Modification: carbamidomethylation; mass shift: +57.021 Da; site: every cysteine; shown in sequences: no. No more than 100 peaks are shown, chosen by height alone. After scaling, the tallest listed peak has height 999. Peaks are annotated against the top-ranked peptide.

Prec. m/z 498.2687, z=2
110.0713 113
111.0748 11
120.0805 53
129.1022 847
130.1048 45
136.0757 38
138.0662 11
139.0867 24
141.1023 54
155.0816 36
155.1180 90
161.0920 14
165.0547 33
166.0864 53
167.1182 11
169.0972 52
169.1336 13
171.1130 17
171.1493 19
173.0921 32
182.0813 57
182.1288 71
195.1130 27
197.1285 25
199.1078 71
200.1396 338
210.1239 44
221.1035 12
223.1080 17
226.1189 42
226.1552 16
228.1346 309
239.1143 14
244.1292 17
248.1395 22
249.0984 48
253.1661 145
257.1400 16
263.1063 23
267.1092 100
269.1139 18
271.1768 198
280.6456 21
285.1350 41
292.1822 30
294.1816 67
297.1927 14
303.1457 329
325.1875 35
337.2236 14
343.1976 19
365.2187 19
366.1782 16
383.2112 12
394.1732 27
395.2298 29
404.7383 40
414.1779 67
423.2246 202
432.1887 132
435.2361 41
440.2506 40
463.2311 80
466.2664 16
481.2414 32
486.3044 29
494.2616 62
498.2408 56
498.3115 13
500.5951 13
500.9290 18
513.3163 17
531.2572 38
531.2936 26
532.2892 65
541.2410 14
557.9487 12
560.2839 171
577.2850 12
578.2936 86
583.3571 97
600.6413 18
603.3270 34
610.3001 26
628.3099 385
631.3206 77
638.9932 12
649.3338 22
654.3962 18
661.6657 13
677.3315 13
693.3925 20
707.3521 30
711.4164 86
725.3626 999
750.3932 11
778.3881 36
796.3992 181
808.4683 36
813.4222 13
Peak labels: 110.0713 Imm-H; 111.0748 Imm-H isotope; 120.0805 Imm-F; 141.1023 int. AP-CO; 166.0864 y1; 167.1182 int. PP-CO; 169.0972 int. AP; 169.1336 int. PV-CO; 182.1288 b2-H2O; 195.1130 int. PP; 197.1285 int. PV; 200.1396 b2; 239.1143 int. EH-CO; 249.0984 int. EH-H2O; 253.1661 b3-H2O; 267.1092 int. EH; 271.1768 b3; 285.1350 y2-H2O; 294.1816 int. PPV; 297.1927 int. KAP; 303.1457 y2; 365.2187 int. APPV; 366.1782 int. VEH; 414.1779 y3-H2O; 423.2246 int. PPVE; 432.1887 y3; 463.2311 int. PVEH; 531.2572 y4; 560.2839 int. PPVEH; 610.3001 y5-H2O; 628.3099 y5; 693.3925 b7; 707.3521 y6-H2O; 725.3626 y6; 778.3881 y7-H2O; 796.3992 y7; 813.4222 b8-NH3
Call: AKAPPVEHF
Certainty: 0.99
Alternatives: n/a
Modifications: none | Chemical formula: C47H70N12O12 | Theoretical neutral mass: 994.5236 Da | Precursor error: -0.8 ppm | Intensity explained: 58% | Backbone bonds with an ion: 7 of 8 | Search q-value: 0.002 | Organism: Caenorhabditis elegans | Precursor neutral mass: 994.523 Da | Residues the ladder does not order: A1-K2

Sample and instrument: The specimen is from Caenorhabditis elegans. Proteins were digested with chymotrypsin.